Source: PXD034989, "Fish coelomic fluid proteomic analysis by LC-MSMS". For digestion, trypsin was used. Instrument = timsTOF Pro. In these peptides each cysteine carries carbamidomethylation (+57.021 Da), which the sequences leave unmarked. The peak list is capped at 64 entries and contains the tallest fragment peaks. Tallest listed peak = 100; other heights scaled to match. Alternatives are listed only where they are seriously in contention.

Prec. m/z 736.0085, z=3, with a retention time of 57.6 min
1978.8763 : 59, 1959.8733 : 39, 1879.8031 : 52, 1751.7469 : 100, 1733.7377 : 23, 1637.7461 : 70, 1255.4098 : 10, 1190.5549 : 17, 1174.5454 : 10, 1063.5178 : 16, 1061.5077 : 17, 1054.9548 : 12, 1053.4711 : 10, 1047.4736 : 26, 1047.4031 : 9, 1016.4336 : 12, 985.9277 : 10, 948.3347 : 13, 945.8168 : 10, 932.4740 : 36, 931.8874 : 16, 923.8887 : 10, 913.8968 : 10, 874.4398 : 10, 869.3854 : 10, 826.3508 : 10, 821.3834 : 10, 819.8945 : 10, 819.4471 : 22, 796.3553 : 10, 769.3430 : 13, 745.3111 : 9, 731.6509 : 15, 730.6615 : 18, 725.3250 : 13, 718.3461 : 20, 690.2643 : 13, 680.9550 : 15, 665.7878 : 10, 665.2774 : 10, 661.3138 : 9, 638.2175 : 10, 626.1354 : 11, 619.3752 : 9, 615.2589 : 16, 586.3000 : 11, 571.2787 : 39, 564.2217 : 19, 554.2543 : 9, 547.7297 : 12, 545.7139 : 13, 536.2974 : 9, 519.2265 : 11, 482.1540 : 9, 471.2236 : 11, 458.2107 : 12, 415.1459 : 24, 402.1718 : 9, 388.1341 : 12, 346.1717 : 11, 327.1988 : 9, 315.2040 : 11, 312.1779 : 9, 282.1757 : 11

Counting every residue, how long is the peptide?
18 residues.

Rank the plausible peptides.
INVQDTSEEEELTFCVHR
Confidence: almost certain, 99%

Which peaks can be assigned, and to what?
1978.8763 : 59 y16, 1959.8733 : 39 none, 1879.8031 : 52 y15, 1751.7469 : 100 y14, 1733.7377 : 23 y14-H2O, 1637.7461 : 70 none, 1255.4098 : 10 none, 1190.5549 : 17 y9, 1174.5454 : 10 none, 1063.5178 : 16 none, 1061.5077 : 17 y8, 1054.9548 : 12 none, 1053.4711 : 10 none, 1047.4736 : 26 none, 1047.4031 : 9 none, 1016.4336 : 12 b9, 985.9277 : 10 none, 948.3347 : 13 none, 945.8168 : 10 none, 932.4740 : 36 y7, 931.8874 : 16 y15-NH3^2+, 923.8887 : 10 none, 913.8968 : 10 none, 874.4398 : 10 none, 869.3854 : 10 b8-H2O, 826.3508 : 10 none, 821.3834 : 10 none, 819.8945 : 10 none, 819.4471 : 22 none, 796.3553 : 10 none, 769.3430 : 13 none, 745.3111 : 9 none, 731.6509 : 15 none, 730.6615 : 18 none, 725.3250 : 13 none, 718.3461 : 20 y5, 690.2643 : 13 none, 680.9550 : 15 none, 665.7878 : 10 none, 665.2774 : 10 none, 661.3138 : 9 none, 638.2175 : 10 none, 626.1354 : 11 none, 619.3752 : 9 none, 615.2589 : 16 none, 586.3000 : 11 none, 571.2787 : 39 y4, 564.2217 : 19 none, 554.2543 : 9 y4-NH3, 547.7297 : 12 none, 545.7139 : 13 none, 536.2974 : 9 none, 519.2265 : 11 none, 482.1540 : 9 none, 471.2236 : 11 none, 458.2107 : 12 none, 415.1459 : 24 none, 402.1718 : 9 none, 388.1341 : 12 internal-EEE, 346.1717 : 11 none, 327.1988 : 9 b3, 315.2040 : 11 none, 312.1779 : 9 y2, 282.1757 : 11 none

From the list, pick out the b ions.
b3 and b9.

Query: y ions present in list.
y2, y4, y5, y7, y8, y9, y14, y15 and y16.